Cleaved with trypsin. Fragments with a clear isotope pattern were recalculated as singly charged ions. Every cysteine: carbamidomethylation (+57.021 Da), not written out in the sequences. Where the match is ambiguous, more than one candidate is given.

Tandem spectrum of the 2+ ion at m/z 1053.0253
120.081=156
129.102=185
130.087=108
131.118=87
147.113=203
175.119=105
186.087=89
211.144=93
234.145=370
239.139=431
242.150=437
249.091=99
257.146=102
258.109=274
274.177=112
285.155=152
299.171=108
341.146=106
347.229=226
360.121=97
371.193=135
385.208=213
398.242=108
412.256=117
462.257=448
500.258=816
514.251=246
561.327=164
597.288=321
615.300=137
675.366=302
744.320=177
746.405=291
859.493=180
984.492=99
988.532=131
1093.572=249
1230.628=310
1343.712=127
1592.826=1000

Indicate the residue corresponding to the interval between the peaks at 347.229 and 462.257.
The residue matching the gap of 115.028 is aspartate (D), residue mass 115.027.

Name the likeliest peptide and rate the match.
* (ac)-TLQETM(ox)INQELANVDLSK (99%)

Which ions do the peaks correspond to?
y1 = 147.113, y2 = 234.145, y3 = 347.229, y4 = 462.257, y5 = 561.327, y6 = 675.366, y7 = 746.405, y8 = 859.493, y9 = 988.532, y11 = 1230.628, y12 = 1343.712, b2 = 257.146, b3 = 385.208, b4 = 514.251, b5 = 615.300, y1-H2O = 129.102, y1-NH3 = 130.087, b2-H2O = 239.139, b5-H2O = 597.288, b6-H2O = 744.320, int AN = 186.087, int LQ = 242.150, int TM(ox) = 249.091, int QE = 258.109, int ANV = 285.155, int LAN = 299.171, int LQE = 371.193, int LANV = 398.242

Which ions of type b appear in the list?
b2, b3, b4 and b5.